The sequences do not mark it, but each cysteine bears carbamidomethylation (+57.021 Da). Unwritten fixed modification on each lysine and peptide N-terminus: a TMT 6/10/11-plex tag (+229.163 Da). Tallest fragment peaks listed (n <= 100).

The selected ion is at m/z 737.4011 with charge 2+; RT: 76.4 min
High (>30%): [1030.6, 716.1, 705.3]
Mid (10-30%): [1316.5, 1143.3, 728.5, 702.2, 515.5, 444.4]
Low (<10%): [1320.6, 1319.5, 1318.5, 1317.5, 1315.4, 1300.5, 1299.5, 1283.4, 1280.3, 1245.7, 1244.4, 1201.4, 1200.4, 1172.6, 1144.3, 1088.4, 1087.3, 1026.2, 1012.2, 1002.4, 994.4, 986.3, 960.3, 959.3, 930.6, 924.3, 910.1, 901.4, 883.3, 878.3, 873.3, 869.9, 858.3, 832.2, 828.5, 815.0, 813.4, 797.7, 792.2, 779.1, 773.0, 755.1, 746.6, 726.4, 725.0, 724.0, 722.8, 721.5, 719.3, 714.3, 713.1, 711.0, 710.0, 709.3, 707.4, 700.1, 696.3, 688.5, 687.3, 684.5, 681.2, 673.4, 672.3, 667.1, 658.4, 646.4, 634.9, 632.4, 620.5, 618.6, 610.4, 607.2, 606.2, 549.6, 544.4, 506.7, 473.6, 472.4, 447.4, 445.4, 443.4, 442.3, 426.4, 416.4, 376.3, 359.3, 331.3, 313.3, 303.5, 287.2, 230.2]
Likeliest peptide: REQEEELRR, probability 0.95
Chemical formula: C57[13C]4H105N20[15N]O21
Monoisotopic mass: 1472.7898 Da
Precursor mass error: -1.5 ppm
Intensity explained: 28%
Bond coverage: 7 of 8
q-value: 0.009
Source protein: Hepatoma-derived growth factor-related protein 2 (HDGFL2, Q7Z4V5)
Protein positions: 333-341
Protein's organism: Homo sapiens
Measured neutral mass: 1472.788 Da
Identified fragments:
331.3 y2
416.4 y6^2
444.4 y3
445.4 y3 isotope
515.5 b2
702.2 y5
728.5 prec-H2O^2
901.4 b5
959.3 y7
960.3 y7 isotope
1002.4 a6
1030.6 b6
1143.3 b7
1144.3 b7 isotope
1299.5 b8
1300.5 b8 isotope

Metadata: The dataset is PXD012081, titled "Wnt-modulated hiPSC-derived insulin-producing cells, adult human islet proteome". The sample under study is from Homo sapiens. Recorded for this sample: run type: fraction series; material: hiPSC-derived pancreatic endocrine cells and adult pancreatic islets (mixed in TMT pool); extract: basic pH reversed-phase peptide fraction. Proteolytic enzyme: trypsin. Mass spectrometer Orbitrap Fusion, fragmentation CID. Low-resolution MS/MS; allow 0.5 m/z on fragment masses.